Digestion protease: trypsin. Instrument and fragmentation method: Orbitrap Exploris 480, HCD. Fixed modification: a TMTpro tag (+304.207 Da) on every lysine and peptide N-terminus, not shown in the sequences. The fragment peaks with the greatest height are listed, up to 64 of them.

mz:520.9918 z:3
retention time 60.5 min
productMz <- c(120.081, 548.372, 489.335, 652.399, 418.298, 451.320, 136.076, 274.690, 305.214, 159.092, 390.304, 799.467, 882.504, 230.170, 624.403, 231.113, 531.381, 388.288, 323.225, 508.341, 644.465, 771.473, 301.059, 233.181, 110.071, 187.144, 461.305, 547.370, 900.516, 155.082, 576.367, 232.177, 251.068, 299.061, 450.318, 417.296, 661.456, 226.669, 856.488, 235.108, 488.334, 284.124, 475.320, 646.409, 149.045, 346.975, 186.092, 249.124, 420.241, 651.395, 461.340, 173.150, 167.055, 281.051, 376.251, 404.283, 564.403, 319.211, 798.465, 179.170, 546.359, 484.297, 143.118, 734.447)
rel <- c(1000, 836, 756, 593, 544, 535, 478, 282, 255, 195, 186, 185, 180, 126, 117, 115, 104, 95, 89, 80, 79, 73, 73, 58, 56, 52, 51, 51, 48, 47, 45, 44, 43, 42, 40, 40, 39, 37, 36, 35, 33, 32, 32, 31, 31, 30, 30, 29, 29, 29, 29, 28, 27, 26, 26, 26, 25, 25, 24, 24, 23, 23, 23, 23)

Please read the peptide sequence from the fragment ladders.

The precursor ion at m/z 520.9918 carries charge 3+, so its neutral mass is 1559.954 Da.

y series, read from the C-terminus, starting from water plus a proton (19.018):
y1 451.320: +432.302 = K(+304.21)
y2 548.372: +97.052 = P
y3 661.456: +113.084 = L/I
Intact peptide (MH+) less the final y ion: 899.50 = an open gap

b ladder from the N-terminus, baseline proton = 1.007:
b1 418.298: +417.291 = L/I with the terminal +304.21
b2 489.335: +71.037 = A
b3 652.399: +163.064 = Y
b4 799.467: +147.068 = F
b5 900.516: +101.049 = T
Subtracting water and the last b ion from MH+: 642.43 = an open gap

With a calculated mass of 1559.957 Da, IAYFTLPK is the matched peptide. The mass differences alone cannot distinguish L from I.

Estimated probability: 0.99
Peak identities:
| m/z | ion |
|---|---|
| 120.08 | immonium F |
| 548.37 | y2 |
| 489.34 | b2 |
| 652.40 | b3 |
| 418.30 | b1 |
| 451.32 | y1 |
| 136.08 | immonium Y |
| 274.69 | y2²⁺ |
| 305.21 | cleaved tag |
| 390.30 | a1 |
| 799.47 | b4 |
| 882.50 | b5-H2O |
| 624.40 | a3 |
| 231.11 | internal-FT-H2O |
| 771.47 | a4 |
| 900.52 | b5 |
| 661.46 | y3 |
| 235.11 | internal-AY |
| 249.12 | internal-FT |
| 461.34 | a2 |